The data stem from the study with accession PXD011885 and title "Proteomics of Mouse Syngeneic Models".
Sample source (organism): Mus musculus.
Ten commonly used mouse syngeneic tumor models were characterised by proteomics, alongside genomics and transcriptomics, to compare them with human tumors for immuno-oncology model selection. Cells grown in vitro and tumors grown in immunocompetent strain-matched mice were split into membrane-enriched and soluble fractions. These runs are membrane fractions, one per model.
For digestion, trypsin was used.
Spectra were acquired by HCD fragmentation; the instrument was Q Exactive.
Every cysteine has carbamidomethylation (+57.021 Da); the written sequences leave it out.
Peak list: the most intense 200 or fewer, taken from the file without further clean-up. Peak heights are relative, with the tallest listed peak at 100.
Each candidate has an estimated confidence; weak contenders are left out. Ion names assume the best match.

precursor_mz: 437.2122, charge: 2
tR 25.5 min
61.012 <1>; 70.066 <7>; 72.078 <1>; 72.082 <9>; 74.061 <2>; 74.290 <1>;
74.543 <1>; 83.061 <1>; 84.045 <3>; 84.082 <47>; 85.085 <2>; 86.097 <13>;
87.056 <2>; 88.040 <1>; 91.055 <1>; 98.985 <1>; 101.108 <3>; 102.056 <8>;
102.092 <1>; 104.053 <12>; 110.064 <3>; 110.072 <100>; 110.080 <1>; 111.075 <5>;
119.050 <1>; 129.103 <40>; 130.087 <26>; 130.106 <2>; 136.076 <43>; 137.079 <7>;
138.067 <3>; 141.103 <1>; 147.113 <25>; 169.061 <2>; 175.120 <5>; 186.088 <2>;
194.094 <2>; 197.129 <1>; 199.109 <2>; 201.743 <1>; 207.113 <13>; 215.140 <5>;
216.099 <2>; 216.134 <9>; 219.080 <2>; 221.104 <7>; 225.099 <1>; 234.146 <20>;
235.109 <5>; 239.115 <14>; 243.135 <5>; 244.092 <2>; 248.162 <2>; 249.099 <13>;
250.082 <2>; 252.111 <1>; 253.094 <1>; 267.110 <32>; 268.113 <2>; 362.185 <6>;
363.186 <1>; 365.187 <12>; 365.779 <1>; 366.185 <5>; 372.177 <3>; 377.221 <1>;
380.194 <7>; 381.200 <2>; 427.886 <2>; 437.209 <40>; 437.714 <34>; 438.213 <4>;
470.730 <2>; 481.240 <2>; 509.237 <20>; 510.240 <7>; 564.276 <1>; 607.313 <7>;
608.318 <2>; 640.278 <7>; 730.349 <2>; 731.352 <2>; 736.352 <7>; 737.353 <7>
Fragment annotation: y1 +K (147.113) | y2 +S (234.146) | y3 +M (365.187) | y5 +LE (607.313) | y6 +E (736.352) | b2 +HE (267.110) | b3 +L (380.194) | b4 +E (509.237) | b5 +M (640.278) | y1-H2O (129.103) | y1-NH3 (130.087) | y2-H2O (216.134) | b2-H2O (249.099) | b3-H2O (362.185) | a2 (239.115) | a4 (481.240) | p²⁺ (437.209) | int(EL-CO) (215.140) | int(MS) (219.080) | int(EL) (243.135) | int(ELE) (372.177) | imm. E-H2O (84.045) | imm. K-NH3 (84.082) | imm. L/I (86.097) | imm. K (101.108) | imm. E (102.056) | imm. M (104.053) | imm. H (110.072) | imm. K-NH3 M+1 (85.085) | imm. H M+1 (111.075) | y1-H2O M+1 (130.106) | b2 M+1 (268.113) | b3-H2O M+1 (363.186) | b3 M+1 (381.200) | p²⁺ M+1 (437.714) | p²⁺ M+2 (438.213) | b4 M+1 (510.240) | y5 M+1 (608.318) | y6 M+1 (737.353)
Putative peptide: HELEMSK
Probability: 99%
Modifications: none
Elemental formula: C36H60N10O13S
Error: +4.2 ppm
Intensity explained: 78%
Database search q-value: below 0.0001
Precursor neutral mass: 872.410 Da
Stretches of unproven order: none